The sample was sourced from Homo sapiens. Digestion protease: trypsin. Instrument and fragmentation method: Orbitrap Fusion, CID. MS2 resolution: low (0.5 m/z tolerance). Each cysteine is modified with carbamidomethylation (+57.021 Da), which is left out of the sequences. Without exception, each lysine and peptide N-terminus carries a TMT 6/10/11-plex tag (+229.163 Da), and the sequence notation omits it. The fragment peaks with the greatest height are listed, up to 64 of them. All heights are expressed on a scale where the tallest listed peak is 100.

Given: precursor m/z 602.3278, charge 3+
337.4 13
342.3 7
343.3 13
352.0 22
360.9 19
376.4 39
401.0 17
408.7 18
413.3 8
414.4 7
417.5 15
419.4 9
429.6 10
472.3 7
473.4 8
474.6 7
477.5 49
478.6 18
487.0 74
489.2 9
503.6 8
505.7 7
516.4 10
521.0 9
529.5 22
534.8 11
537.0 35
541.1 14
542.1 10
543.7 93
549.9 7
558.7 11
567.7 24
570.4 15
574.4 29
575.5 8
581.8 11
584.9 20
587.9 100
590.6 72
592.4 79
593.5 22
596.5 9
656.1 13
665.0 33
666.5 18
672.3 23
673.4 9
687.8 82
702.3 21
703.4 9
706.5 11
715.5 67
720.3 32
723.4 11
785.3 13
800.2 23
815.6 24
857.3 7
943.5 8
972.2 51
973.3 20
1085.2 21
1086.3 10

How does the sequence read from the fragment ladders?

Given a precursor m/z of 602.3278 and a charge of 3+, the neutral mass equals 1803.962 Da.

y series from the C-terminal end, starting value H2O + H+ (19.018):
y1 376.4: +357.4 = K(+229.16)
y2 477.5: +101.1 = T
y3 592.4: +114.9 = D
y4 720.3: +127.9 = Q
From the last y ion to the whole peptide (MH+): 1084.7 = a gap, not read here

b ladder, read from the N-terminal end, beginning with a proton (1.007):
b 672.3: +671.3 = a gap, not read here
b 800.2: +127.9 = Q
b 857.3: +57.1 = G
b 972.2: +114.9 = D

b 972.2 plus y 720.3 differs from the neutral mass plus two protons by 113.5 = L/I

Sequence with mass gaps: [671.3]QGDLQDTK. L = Leu or Ile.

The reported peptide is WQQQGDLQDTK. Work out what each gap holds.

- [+229.1629]-WQQ: calculated 671.359, observed 671.3
The whole peptide comes to 1803.952 Da, against 1803.962 measured.

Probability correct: 0.99
Explained peaks: y(1) (376.4), y(2) (477.5), y(3) (592.4), y(4) (720.3), y(4)^2 (360.9), y(5)^2 (417.5), y(6)^2 (474.6), y(7)^2 (503.6), y(8)^2 (567.7), b(3) (672.3), b(4) (800.2), b(5) (857.3), b(6) (972.2), b(6)^2 (487.0), b(7)^2 (543.7), b(9)^2 (665.0), b(10)^2 (715.5), y(4)-H2O (702.3), b(10)-H2O^2 (706.5), parent-H2O^3 (596.5), y(2)+i (478.6), y(3)+i (593.5), b(3)+i (673.4), y(4)-H2O+i (703.4), b(6)+i (973.3)